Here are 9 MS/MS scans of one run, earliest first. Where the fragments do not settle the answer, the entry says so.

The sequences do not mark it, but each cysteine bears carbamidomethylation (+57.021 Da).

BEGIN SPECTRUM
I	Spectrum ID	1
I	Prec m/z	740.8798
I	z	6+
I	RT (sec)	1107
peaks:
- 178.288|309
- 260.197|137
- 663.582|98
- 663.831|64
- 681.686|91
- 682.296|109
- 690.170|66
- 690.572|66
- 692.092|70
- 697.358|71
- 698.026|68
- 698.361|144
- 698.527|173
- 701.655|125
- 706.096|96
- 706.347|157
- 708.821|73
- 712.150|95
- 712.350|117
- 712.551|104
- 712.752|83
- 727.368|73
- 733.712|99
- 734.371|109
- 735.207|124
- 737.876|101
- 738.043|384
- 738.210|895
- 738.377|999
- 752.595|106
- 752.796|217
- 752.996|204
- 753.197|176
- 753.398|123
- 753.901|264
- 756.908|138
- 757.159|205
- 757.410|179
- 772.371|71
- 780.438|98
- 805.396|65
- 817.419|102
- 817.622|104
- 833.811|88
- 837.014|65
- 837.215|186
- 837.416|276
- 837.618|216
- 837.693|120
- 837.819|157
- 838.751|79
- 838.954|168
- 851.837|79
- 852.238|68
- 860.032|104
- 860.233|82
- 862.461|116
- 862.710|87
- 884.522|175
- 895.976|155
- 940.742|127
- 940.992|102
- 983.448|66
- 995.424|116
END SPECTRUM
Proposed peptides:
* WATHGEPSEVNAHPHVSEHIVVVHNGIIENHEPLREELK, probability 90%
Molecular formula: C196H299N59O60; Backbone bonds with an ion: 14 of 38; Protein: Glutamine--fructose-6-phosphate aminotransferase [isomerizing] (glmS, Q8XEG2)
Peak annotations: 738.38 precursor-17(6+) 13C2; 738.21 precursor-17(6+) 13C; 738.04 precursor-17(6+); 753.90 y12(2+); 884.52 y7; 838.95 y14(2+); 895.98 y15(2+); 260.20 y2; 701.66 b19(3+); 995.42 b9; 682.30 b6; 737.88 precursor-18(6+); 708.82 b13(2+); 697.36 y11(2+); 772.37 b21(3+); 698.03 y37(6+); 983.45 b18(2+); 805.40 b22(3+)

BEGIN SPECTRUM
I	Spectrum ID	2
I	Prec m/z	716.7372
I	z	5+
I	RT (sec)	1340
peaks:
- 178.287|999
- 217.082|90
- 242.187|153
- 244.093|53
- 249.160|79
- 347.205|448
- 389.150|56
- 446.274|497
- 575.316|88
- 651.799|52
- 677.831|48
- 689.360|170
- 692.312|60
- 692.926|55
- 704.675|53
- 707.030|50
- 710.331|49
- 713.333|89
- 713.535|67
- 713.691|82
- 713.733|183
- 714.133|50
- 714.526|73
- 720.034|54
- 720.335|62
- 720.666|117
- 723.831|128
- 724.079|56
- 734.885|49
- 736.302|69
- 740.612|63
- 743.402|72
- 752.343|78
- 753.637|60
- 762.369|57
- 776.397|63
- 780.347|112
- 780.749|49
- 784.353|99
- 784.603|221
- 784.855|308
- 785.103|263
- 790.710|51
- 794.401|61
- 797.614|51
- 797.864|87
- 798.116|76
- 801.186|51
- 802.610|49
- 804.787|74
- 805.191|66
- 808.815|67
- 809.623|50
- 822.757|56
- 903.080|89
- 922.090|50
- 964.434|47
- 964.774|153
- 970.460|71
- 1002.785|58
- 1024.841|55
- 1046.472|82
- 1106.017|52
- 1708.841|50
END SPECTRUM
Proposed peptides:
* SEM[Oxidation]CLVMEQMGLVVEAHHHEVATAGQNEVATR, probability 50%
Peak annotations: 446.27 y4; 347.21 y3; 713.73 precursor-17(5+) 13C2; 689.36 y6; 964.77 b26(3+) 13C; 217.08 b2; 713.33 precursor-17(5+); 575.32 y5; 970.46 y18-17(2+); 736.30 b6; 713.54 precursor-17(5+) 13C; 389.15 int. MEQ; 964.43 b26(3+)

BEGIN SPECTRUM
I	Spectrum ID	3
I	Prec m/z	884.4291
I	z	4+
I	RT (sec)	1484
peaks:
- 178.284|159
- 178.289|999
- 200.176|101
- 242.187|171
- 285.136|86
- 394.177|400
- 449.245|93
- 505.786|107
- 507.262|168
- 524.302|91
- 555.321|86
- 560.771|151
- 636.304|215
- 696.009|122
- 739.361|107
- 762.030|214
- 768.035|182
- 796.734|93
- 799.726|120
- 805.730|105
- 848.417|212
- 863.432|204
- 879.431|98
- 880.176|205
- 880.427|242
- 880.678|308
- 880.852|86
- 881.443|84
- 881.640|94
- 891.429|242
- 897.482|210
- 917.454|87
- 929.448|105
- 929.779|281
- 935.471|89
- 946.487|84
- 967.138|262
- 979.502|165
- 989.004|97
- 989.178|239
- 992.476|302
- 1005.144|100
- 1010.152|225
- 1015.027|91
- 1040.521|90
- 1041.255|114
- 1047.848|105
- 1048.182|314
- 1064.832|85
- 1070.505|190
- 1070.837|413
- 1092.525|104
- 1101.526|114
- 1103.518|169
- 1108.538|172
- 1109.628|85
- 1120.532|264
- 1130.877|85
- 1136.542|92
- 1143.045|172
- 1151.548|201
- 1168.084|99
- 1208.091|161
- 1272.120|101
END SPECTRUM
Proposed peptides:
* HFAATGKPLFSSHM[Oxidation]IDLSEESLQENIEICSK, probability 90%
Molecular formula: C153H240N40O52S2; Backbone bonds with an ion: 11 of 30; Protein: Fructose-bisphosphate aldolase class 2 (fbaA, P0AB72)
Peak annotations: 394.18 y3; 1048.18 b28(3+) 13C; 880.68 precursor-17(4+) 13C2; 992.48 y8; 929.78 b25(3+) 13C; 1120.53 y9; 967.14 b26(3+); 891.43 b24(3+); 880.43 precursor-17(4+) 13C; 1010.15 b27(3+); 636.30 y5; 848.42 b23(3+); 880.18 precursor-17(4+); 863.43 y7; 1151.55 b21(2+); 768.04 b21(3+); 1143.05 b21-17(2+); 507.26 y4; 1208.09 b22(2+); 560.77 y9(2+); 696.01 b19(3+); 929.45 b25(3+); 805.73 b22(3+); 1047.85 b28(3+); 1272.12 b23(2+); 935.47 b17(2+); 285.14 b2

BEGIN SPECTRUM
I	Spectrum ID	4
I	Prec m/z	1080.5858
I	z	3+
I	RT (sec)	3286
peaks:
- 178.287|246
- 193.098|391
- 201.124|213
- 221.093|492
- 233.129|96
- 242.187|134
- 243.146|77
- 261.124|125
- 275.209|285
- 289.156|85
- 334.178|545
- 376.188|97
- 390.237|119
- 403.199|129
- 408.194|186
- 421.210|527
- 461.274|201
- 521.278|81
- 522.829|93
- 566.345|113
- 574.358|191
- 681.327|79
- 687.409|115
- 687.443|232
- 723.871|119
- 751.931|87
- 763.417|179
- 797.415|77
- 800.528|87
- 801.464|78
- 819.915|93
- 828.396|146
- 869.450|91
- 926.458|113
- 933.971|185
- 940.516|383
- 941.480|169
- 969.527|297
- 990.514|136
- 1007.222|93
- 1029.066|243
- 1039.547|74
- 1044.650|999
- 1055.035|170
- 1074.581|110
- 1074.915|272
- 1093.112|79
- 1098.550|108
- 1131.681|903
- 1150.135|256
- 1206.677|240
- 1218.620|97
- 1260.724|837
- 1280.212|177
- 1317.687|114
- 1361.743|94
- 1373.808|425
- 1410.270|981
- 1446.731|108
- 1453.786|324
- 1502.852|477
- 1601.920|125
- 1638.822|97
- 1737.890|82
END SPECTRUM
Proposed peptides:
* GYLSPYFINKPETGAVELESPFILLADKK, probability 99%
Molecular formula: C153H235N33O44; Backbone bonds with an ion: 21 of 28; Protein: Chaperonin GroEL (groEL, P0A6F7)
Peak annotations: 1044.65 y9; 1410.27 y25(2+); 1131.68 y10; 1260.72 y11; 334.18 b3; 421.21 b4; 221.09 b2; 1502.85 y13; 1373.81 y12; 193.10 a2; 1453.79 y26(2+); 969.53 y26(3+); 275.21 y2; 1074.92 precursor-17(3+); 1150.14 y21(2+); 1029.07 y19(2+); 1206.68 y22(2+); 687.44 y6; 201.12 int. LS; 461.27 y4; 574.36 y5; 408.19 int. PYF; 933.97 b17(2+); 763.42 int. PYFINK; 1280.21 y23(2+); 1055.04 b19(2+); 941.48 b8; 828.40 b7; 990.51 b18(2+); 403.20 b4-18; 261.12 int. PY; 1601.92 y14; 390.24 y3; 687.41 y12(2+); 566.35 y10(2+); 1074.58 precursor-18(3+); 1098.55 b20(2+); 1638.82 b15; 233.13 int. PY-28; 1361.74 y24(2+); 1007.22 y27(3+); 522.83 y9(2+); 819.92 b15(2+); 869.45 b16(2+); 800.53 y7; 751.93 y13(2+); 1737.89 b16; 521.28 int. PYFI; 681.33 b6; 1093.11 y20(2+); 801.46 y14(2+); 243.15 int. NK

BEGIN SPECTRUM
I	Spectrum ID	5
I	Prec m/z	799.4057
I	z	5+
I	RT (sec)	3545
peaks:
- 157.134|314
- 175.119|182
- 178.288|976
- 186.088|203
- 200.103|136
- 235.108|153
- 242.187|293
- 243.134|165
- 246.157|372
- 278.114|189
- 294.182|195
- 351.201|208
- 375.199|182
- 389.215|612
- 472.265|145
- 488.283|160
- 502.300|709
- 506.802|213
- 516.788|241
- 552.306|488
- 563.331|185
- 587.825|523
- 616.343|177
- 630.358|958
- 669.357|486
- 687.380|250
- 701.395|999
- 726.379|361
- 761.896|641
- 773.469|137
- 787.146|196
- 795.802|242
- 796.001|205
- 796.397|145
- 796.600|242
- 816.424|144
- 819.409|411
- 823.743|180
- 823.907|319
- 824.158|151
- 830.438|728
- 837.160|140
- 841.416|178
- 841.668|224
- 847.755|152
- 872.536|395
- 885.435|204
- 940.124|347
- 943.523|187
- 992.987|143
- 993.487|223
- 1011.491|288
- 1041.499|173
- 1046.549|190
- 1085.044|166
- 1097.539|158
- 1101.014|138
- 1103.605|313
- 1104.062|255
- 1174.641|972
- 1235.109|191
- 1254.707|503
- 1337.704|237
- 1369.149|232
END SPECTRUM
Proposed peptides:
* AIQLHPLVCAAYNADFDGDQM[Oxidation]AVHVPLTLEAQLEAR, probability 90%
Molecular formula: C175H274N48O55S2; Backbone bonds with an ion: 17 of 35; Protein: DNA-directed RNA polymerase subunit beta' (rpoC, P0A8T8)
Peak annotations: 1174.64 b11; 761.90 b14(2+); 587.83 b11(2+); 552.31 b10(2+); 669.36 b12(2+); 819.41 b15(2+); 872.54 b8; 246.16 y2; 726.38 b13(2+); 157.13 a2; 1103.61 b10; 687.38 y6; 795.80 precursor-18(5+); 516.79 b9(2+); 1337.70 b12; 796.00 precursor-17(5+); 563.33 b5; 375.20 y3; 175.12 y1; 616.34 y5; 488.28 y4; 816.42 y7; 773.47 b7

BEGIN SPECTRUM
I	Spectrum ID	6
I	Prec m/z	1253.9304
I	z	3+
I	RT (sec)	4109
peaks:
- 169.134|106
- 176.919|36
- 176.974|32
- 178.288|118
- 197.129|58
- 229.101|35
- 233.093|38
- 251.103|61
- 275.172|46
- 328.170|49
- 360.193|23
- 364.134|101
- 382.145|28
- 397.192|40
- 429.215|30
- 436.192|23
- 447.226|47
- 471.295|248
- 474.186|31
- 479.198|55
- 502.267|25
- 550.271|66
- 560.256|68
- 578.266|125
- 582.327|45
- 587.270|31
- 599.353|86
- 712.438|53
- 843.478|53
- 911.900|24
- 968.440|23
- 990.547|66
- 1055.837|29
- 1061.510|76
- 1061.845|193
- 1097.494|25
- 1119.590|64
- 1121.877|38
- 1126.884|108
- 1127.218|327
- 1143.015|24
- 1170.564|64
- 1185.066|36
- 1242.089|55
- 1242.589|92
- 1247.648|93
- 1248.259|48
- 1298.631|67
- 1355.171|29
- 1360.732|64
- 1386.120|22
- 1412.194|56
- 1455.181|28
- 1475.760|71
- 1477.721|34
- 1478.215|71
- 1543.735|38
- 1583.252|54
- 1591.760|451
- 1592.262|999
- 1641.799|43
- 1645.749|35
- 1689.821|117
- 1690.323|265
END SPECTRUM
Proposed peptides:
* YSMPVPMMNIINGGEHADNNVDIQEFMIQPVGAK, probability 99%
Molecular formula: C163H255N43O51S4; Backbone bonds with an ion: 20 of 33; Protein: Enolase (eno, P0A6Q1)
Peak annotations: 1592.26 y29(2+) 13C; 1591.76 y29(2+); 1127.22 y31(3+) 13C; 1690.32 y31(2+) 13C; 471.30 y5; 578.27 b5; 1689.82 y31(2+); 1126.88 y31(3+); 169.13 int. PV-28; 364.13 b3-18; 1247.65 y11; 1242.59 y23(2+) 13C; 599.35 y6; 1478.22 y27(2+) 13C; 1475.76 y13; 560.26 b5-18; 1298.63 y24(2+); 990.55 y9; 550.27 a5; 1360.73 y12; 1119.59 y10; 1170.56 y32(3+); 251.10 b2; 197.13 int. PV; 1412.19 y26(2+); 1242.09 y23(2+); 479.20 b4; 1583.25 y29-17(2+); 843.48 y8; 712.44 y7; 328.17 int. MPV; 1248.26 precursor-17(3+); 275.17 y3; 582.33 y6-17; 233.09 b2-18; 1185.07 y22(2+); 229.10 int. MP; 1477.72 y27(2+); 587.27 int. PMMNI; 474.19 int. PMMN; 1355.17 y25(2+); 382.15 b3; 1143.02 b21(2+)

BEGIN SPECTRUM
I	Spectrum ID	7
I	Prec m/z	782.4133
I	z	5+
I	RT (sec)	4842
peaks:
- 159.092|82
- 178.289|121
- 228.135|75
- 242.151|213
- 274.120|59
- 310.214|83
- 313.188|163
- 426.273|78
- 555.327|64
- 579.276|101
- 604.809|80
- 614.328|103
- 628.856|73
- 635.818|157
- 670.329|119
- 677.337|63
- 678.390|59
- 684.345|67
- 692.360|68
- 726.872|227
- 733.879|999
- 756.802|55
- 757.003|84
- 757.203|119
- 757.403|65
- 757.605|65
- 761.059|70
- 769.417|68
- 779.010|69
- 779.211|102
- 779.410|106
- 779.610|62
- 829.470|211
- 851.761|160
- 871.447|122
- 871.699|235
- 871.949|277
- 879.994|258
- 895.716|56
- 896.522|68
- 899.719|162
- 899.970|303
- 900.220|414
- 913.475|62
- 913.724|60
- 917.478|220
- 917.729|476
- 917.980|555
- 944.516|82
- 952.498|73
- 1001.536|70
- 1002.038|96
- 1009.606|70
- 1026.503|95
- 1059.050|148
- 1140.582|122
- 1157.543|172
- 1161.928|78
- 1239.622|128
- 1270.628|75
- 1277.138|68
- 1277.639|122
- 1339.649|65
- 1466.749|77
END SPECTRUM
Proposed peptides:
* AGIALNDNFVKLVSWYDNETGYSNKVLDLIAHISK, probability 90%
Molecular formula: C178H275N45O54; Backbone bonds with an ion: 15 of 34; Protein: Glyceraldehyde-3-phosphate dehydrogenase A (gapA, P0A9B4)
Peak annotations: 879.99 y16(2+); 242.15 b3; 829.47 y15(2+); 313.19 b4; 851.76 y22(3+); 1059.05 y19(2+); 1140.58 y20(2+); 1277.64 y22(2+) 13C; 757.20 y33(5+) 13C2; 779.41 precursor-17(5+) 13C2; 779.21 precursor-17(5+) 13C; 1002.04 y18(2+) 13C; 757.00 y33(5+) 13C; 944.52 y17(2+); 159.09 W immonium; 426.27 b5; 628.86 b12(2+); 1001.54 y18(2+); 1009.61 y9; 779.01 precursor-17(5+); 896.52 y8; 1277.14 y22(2+); 757.40 y33(5+) 13C3; 555.33 y5; 779.61 precursor-17(5+) 13C3; 678.39 b13(2+); 756.80 y33(5+)

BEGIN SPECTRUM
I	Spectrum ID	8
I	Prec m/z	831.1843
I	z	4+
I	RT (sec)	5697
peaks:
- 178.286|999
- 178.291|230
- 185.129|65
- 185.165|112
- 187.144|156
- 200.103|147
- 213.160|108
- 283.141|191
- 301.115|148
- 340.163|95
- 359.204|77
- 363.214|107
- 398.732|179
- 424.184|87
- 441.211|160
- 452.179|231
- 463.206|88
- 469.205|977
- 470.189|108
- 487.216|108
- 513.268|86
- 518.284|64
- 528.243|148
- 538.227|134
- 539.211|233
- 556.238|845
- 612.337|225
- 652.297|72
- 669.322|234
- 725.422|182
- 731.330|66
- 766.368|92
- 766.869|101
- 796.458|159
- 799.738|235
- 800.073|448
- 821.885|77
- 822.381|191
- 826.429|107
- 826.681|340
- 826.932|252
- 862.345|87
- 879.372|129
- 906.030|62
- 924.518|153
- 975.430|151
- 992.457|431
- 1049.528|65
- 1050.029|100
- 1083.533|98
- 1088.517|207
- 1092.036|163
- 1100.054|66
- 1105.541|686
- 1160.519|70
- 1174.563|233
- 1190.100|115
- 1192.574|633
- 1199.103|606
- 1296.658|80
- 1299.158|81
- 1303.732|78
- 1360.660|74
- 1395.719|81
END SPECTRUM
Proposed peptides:
* VLAEQALAQPTTDELM[Oxidation]TLVNKFIEEKTIC, probability 60%
Peak annotations: 800.07 y20(3+); 826.68 precursor-18(4+); 826.93 precursor-17(4+); 612.34 b6; 725.42 b7; 1092.04 y18-17(2+); 796.46 b8; 924.52 b9; 185.17 a2; 213.16 b2; 1050.03 y17(2+); 1299.16 y22(2+)

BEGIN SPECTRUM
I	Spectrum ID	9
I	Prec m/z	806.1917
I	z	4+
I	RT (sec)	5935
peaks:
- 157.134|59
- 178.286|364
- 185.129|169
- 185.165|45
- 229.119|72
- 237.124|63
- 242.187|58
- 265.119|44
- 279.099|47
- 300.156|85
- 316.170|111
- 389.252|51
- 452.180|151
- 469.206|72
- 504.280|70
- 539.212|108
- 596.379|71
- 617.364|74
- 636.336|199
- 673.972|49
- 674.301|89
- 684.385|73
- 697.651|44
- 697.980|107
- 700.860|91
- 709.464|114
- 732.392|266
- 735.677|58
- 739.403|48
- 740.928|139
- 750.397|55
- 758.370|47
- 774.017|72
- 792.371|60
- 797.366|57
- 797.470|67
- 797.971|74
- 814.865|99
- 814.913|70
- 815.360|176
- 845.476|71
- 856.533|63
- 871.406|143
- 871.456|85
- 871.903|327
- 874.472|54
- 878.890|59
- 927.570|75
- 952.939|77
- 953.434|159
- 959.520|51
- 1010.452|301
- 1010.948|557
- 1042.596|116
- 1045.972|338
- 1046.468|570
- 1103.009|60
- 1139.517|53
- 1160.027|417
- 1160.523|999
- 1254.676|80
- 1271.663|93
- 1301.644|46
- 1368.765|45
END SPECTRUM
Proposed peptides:
* VLLAQALFADPDILLLDEPTNNLDIDTIR, probability 99%
Molecular formula: C145H237N35O47; Backbone bonds with an ion: 17 of 28; Protein: Probable ATP-binding protein YbiT (ybiT, P0A9U5)
Peak annotations: 732.39 y6; 636.34 y11(2+); 1042.60 b10; 709.46 b7; 1271.66 y11; 700.86 y12(2+); 871.46 y15(2+); 1254.68 b12; 927.57 b9; 617.36 y5; 845.48 y7; 596.38 b6; 504.28 y4; 814.91 y14(2+); 856.53 b8; 959.52 y8; 389.25 y3; 758.37 y13(2+); 185.17 a2

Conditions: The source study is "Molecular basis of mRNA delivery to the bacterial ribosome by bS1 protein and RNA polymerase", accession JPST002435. The sample analysed here came from Escherichia coli. Digestion enzyme: trypsin. Note that the data were acquired on Orbitrap Fusion Lumos with HCD fragmentation.